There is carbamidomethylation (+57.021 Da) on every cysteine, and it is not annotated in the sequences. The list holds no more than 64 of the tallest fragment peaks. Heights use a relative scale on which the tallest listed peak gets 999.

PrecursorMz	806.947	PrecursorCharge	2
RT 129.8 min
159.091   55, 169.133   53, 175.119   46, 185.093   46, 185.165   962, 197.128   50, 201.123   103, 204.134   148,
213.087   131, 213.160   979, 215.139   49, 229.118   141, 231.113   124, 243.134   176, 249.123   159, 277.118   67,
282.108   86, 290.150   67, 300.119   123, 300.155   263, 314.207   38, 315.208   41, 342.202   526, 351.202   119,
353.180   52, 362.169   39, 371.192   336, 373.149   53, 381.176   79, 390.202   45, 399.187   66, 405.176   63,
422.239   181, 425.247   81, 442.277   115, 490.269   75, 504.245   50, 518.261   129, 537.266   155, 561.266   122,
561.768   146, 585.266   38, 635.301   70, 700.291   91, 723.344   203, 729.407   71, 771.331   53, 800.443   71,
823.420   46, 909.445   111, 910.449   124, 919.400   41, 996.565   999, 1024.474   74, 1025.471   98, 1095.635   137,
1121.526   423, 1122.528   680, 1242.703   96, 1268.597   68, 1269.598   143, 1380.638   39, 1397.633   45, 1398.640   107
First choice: DIAAFVPVAGMVPGLR, probability 99%
Modified residues: none
Matched intensity: 27%
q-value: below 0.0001
Stretches of unproven order: D1-I2, P7-V8, G10-V12, P13-L15
Fragment assignments:
996.565	y10
371.192	b4
300.155	b3
229.118	b2
1095.635	y11
518.261	b5
442.277	y4
201.123	a2
1242.703	y12
425.247	y4-NH3
490.269	y10-NH3 2+
729.407	y7
800.443	y8
290.150	internal AAF
353.180	b4-H2O
175.119	y1
Probably co-isolated: VLEFPDSVWDAFGK, charge 2, m/z 805.40; its peaks: y2 204.134, b2 213.160, b3 342.202, y3 351.202, y4 422.239, y5 537.266, y6 723.344, y8 909.445, y9 1024.474, y10 1121.526, y11 1268.597, y12 1397.633

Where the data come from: Species listed for the study: Alteromonas macleodii and Ruegeria pomeroyi DSS-3. Recorded for this sample: strain: DSS-3; material: cells; medium: glucose + acetate. Peptides were produced with trypsin as the protease. Instrument of acquisition: Orbitrap Fusion.